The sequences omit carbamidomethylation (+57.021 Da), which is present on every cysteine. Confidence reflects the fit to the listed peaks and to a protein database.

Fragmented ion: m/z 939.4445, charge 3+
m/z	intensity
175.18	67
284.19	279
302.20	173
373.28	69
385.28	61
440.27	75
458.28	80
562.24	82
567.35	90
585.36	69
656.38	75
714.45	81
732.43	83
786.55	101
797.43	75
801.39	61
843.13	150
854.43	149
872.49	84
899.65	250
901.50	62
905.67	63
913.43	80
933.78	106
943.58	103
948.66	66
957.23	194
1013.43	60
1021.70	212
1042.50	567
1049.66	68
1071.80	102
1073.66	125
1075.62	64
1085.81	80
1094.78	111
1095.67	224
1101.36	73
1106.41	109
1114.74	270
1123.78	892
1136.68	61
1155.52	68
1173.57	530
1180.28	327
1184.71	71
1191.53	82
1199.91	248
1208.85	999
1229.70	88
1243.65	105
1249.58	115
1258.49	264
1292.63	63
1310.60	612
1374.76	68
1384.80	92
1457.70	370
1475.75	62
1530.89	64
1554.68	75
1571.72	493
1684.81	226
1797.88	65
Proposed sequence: TSLVGLGFEDLLNFHMTSGTENYDR
Probability correct: 99%
Mods: none | Theoretical neutral mass: 2815.3123 Da | Intensity explained: 72% | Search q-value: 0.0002 | Stretches of unproven order: T1-L3, G7-F8, T17-S18, T20-E21, N22-D24
Marked peaks: y1 = 175.18, y4 = 567.35, y6 = 797.43, y7 = 854.43, y9 = 1042.50, y10 = 1173.57, y11 = 1310.60, y12 = 1457.70, y13 = 1571.72, y13++ = 786.55, y14 = 1684.81, y14++ = 843.13, y15 = 1797.88, y15++ = 899.65, y16++ = 957.23, y17++ = 1021.70, y19++ = 1123.78, y20++ = 1180.28, y21++ = 1208.85, y22++ = 1258.49, b3 = 302.20, b5 = 458.28, y10-H2O = 1155.52, y11-H2O = 1292.63, y13-NH3 = 1554.68, b5-H2O = 440.27, a4 = 373.28, b3-H2O or y4++ = 284.19, y19-H2O++ or b11-H2O = 1114.74, parent-H2O+++ = 933.78

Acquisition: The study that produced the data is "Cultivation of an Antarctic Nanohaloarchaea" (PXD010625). Conditions of this sample: run type: fraction series; organism: Candidatus Nanohaloarchaeum antarcticus with Halorubrum lacusprofundi (enrichment co-culture); material: cells (whole cell protein extract); extract: SDS-PAGE gel slice, in-gel trypsin digest; fraction: gel slice 52-95 kDa. Proteolysis: trypsin. Source instrument: Orbitrap Fusion Lumos. Fragment masses are of low resolution, good to about 0.5 m/z.